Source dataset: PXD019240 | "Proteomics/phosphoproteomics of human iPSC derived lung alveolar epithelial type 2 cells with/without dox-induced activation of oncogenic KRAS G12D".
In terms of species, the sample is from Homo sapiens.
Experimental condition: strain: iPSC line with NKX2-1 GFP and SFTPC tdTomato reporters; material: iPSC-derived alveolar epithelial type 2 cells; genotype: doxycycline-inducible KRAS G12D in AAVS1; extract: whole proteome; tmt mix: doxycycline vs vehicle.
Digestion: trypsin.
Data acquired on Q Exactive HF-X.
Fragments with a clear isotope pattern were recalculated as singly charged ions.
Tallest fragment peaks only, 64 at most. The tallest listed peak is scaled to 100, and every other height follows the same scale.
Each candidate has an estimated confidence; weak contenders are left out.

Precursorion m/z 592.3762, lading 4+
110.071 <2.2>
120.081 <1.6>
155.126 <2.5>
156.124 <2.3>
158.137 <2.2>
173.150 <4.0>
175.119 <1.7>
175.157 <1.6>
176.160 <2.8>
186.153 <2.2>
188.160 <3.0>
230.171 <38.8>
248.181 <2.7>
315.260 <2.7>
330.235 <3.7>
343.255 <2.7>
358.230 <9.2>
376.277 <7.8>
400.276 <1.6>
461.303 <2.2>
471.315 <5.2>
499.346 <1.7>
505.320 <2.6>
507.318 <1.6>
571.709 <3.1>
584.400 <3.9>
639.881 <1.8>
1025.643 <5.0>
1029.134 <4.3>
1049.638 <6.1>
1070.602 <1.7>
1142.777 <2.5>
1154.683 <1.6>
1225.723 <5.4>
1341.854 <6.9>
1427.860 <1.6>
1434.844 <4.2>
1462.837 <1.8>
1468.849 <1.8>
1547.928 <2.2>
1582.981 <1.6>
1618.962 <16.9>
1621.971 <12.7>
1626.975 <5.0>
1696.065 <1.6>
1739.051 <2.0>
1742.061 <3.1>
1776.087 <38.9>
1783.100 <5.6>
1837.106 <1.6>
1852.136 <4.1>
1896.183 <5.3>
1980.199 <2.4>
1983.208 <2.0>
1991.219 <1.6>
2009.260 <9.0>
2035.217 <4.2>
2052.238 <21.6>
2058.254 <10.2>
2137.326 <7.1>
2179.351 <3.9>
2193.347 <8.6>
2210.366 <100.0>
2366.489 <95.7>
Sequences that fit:
* [+229.1629]-QLLSLK[+229.1629]AEYK[+229.1629]EK[+229.1629] - 90%
Modifications: a TMT 6/10/11-plex tag on the N-terminus, a TMT 6/10/11-plex tag on K6, a TMT 6/10/11-plex tag on K10 and a TMT 6/10/11-plex tag on K12
Calculated monoisotopic mass: 2365.4756 Da
Share of listed intensity explained: 40%
Cleavages seen: 10 of 11
Protein: Bifunctional glutamate/proline--tRNA ligase (EPRS1, P07814)
Protein positions: 783-794
What each peak is:
110.071 <2.2> [unassigned]
120.081 <1.6> [unassigned]
155.126 <2.5> [unassigned]
156.124 <2.3> [unassigned]
158.137 <2.2> [unassigned]
173.150 <4.0> [unassigned]
175.119 <1.7> [unassigned]
175.157 <1.6> [unassigned]
176.160 <2.8> [unassigned]
186.153 <2.2> [unassigned]
188.160 <3.0> [unassigned]
230.171 <38.8> [whole tag]
248.181 <2.7> [unassigned]
315.260 <2.7> [unassigned]
330.235 <3.7> [a1]
343.255 <2.7> [unassigned]
358.230 <9.2> [b1]
376.277 <7.8> [y1]
400.276 <1.6> [unassigned]
461.303 <2.2> [unassigned]
471.315 <5.2> [b2]
499.346 <1.7> [unassigned]
505.320 <2.6> [y2]
507.318 <1.6> [unassigned]
571.709 <3.1> [unassigned]
584.400 <3.9> [b3]
639.881 <1.8> [unassigned]
1025.643 <5.0> [y4]
1029.134 <4.3> [unassigned]
1049.638 <6.1> [unassigned]
1070.602 <1.7> [unassigned]
1142.777 <2.5> [unassigned]
1154.683 <1.6> [y5]
1225.723 <5.4> [y6]
1341.854 <6.9> [b8]
1427.860 <1.6> [unassigned]
1434.844 <4.2> [unassigned]
1462.837 <1.8> [unassigned]
1468.849 <1.8> [unassigned]
1547.928 <2.2> [unassigned]
1582.981 <1.6> [y7]
1618.962 <16.9> [unassigned]
1621.971 <12.7> [unassigned]
1626.975 <5.0> [unassigned]
1696.065 <1.6> [y8]
1739.051 <2.0> [unassigned]
1742.061 <3.1> [unassigned]
1776.087 <38.9> [unassigned]
1783.100 <5.6> [y9]
1837.106 <1.6> [unassigned]
1852.136 <4.1> [unassigned]
1896.183 <5.3> [y10]
1980.199 <2.4> [unassigned]
1983.208 <2.0> [unassigned]
1991.219 <1.6> [b11]
2009.260 <9.0> [y11]
2035.217 <4.2> [unassigned]
2052.238 <21.6> [unassigned]
2058.254 <10.2> [unassigned]
2137.326 <7.1> [unassigned]
2179.351 <3.9> [unassigned]
2193.347 <8.6> [unassigned]
2210.366 <100.0> [unassigned]
2366.489 <95.7> [precursor]